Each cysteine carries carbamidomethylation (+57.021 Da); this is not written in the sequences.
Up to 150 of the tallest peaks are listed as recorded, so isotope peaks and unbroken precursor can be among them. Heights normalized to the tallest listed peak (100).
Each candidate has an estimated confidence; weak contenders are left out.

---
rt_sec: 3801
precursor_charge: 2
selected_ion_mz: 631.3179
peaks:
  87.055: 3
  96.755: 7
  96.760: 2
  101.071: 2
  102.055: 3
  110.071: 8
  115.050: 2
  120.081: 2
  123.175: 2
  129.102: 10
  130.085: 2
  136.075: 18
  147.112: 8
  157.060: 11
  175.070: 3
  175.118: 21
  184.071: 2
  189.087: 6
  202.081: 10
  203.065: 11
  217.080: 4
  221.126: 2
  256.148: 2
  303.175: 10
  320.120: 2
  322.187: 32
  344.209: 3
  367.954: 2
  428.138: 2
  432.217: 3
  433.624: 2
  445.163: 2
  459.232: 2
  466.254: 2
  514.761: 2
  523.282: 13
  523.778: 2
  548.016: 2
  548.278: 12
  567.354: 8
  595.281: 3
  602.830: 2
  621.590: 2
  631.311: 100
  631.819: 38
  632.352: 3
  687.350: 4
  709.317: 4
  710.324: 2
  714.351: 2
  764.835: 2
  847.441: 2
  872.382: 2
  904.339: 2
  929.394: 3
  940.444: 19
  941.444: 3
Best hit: SENNIRPEFR, high, 99%
Formula: C53H84N18O18
Monoisotopic mass: 1260.6211 Da
Precursor mass error: +0.1 ppm
Cleavages seen: 6 of 9
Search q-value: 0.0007
Protein: Glucose-methanol-choline oxidoreductase N-terminal domain-containing protein (TRIADDRAFT_53208, B3RNL5)
Ion assignments: 631.311: precursor++ | 322.187: y2 | 175.118: y1 | 940.444: b8 | 523.282: y8++ | 548.278: y4 | 189.087: a2 | 217.080: b2 | 687.350: y5-NH3 | 941.444: b8 isotope | 102.055: imm. E | 87.055: imm. N | 120.081: imm. F | 714.351: b6 | 514.761: y8-NH3++ | 445.163: b4 | 523.778: y8++ isotope | 466.254: y7++ | 428.138: b4-NH3

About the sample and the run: Derived from Trichoplax sp. H2. Sample conditions: material: whole animals. The peptides come from proteins digested with trypsin. MS instrument: Q Exactive | fragmentation: HCD.